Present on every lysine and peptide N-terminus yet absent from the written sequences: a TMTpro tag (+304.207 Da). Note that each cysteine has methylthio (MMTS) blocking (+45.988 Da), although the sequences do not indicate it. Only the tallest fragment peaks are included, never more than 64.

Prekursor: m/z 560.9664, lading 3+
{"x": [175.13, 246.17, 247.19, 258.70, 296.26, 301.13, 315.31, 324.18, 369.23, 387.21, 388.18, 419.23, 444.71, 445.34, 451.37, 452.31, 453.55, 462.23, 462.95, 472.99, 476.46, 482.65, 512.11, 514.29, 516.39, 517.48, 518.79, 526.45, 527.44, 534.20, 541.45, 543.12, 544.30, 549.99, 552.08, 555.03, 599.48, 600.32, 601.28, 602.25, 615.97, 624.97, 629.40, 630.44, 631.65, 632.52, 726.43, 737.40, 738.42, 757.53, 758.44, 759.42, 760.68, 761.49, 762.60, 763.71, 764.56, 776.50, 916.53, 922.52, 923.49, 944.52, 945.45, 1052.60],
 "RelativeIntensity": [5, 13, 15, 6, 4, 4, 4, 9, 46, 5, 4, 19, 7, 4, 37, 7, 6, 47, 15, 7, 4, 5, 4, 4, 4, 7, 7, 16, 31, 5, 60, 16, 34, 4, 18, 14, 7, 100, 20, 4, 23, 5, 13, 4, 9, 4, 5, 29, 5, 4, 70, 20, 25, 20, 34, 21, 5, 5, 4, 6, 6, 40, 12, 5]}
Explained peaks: y1 +K (451.37), y2 +C (600.32), y3 +H (737.40), y3++ (369.23), y4++ +W (462.23), y5 +E (1052.60), y7++ +PL (631.65), b1 +N (419.23), b2 +P (516.39), b3 +L (629.40), b4 +E (758.44), b5 +W (944.52), b6++ +H (541.45), b7++ +C (615.97), precursor-H2O+++ (555.03), y1 isotope (452.31), y2 isotope (601.28), b3 isotope (630.44), y3 isotope (738.42), b4 isotope (759.42), b5 isotope (945.45)
Best match: NPLEWHCK [confident, 99%]
Mods: only the fixed ones
Monoisotopic mass: 1679.8773 Da
Precursor mass error: +0.0 ppm
Bonds covered: 7 of 7
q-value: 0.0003
Residues whose order the peaks leave open: none

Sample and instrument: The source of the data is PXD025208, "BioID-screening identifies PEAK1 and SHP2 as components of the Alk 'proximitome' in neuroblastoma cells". Organism of origin: Homo sapiens. Sample details: strain: neuroblastoma cell line expressing inducible ALK-BirA*; material: cells; extract: streptavidin pull-down of biotinylated proteins. Peptides were produced with trypsin as the protease. The fragmentation method was CID, and the measurements were made on Orbitrap Fusion Lumos. MS2 resolution: low (0.5 m/z tolerance).